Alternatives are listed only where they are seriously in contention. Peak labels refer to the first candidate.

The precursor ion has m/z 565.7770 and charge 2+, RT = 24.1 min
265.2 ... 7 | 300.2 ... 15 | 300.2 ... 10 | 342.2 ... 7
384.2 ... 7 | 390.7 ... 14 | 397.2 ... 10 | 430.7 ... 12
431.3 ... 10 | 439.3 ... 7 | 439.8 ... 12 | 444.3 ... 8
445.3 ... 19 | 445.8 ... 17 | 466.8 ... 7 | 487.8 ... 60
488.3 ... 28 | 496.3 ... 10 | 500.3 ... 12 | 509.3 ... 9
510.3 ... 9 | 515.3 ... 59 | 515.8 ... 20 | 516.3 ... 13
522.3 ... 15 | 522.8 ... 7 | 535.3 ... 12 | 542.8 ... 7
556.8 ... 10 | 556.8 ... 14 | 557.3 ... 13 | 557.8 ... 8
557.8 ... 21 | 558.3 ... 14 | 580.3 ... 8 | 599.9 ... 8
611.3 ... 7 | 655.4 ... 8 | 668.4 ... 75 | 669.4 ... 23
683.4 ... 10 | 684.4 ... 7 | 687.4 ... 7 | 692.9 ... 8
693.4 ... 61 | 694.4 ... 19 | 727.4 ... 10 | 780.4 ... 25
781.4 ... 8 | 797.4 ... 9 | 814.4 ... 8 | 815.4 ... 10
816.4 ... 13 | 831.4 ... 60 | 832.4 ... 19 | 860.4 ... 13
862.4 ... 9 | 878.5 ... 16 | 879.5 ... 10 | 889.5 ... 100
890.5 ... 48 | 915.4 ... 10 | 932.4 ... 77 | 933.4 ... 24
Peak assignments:
496.3 → y4
611.3 → y5 +D
668.4 → y6 +G
831.4 → y7 +Y
932.4 → y8 +T
466.8 → y8++
515.3 → y9++ +P
300.2 → b3 +TPT
862.4 → b8
814.4 → y7-NH3
915.4 → y8-NH3
445.3 → b4-H2O
556.8 → precursor-H2O++
669.4 → y6 iso1
832.4 → y7 iso1
933.4 → y8 iso1
Rank 1: TPTYGDLNHL
Assignment confidence: 99%
Other contenders: none
Formula: C50H75N13O17; Precursor mass error: -0.8 ppm; Intensity explained: 36%; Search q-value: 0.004; Neutral mass: 1129.539 Da; Specificity: one end was not made by the enzyme; Residues whose order the peaks leave open: L7-N8, H9-L10

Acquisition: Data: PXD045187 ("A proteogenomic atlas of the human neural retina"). The sample was sourced from Homo sapiens. Digestion enzyme: chymotrypsin. Mass spectrometer: timsTOF Pro 2. Fragment m/z values are accurate only to about 0.5.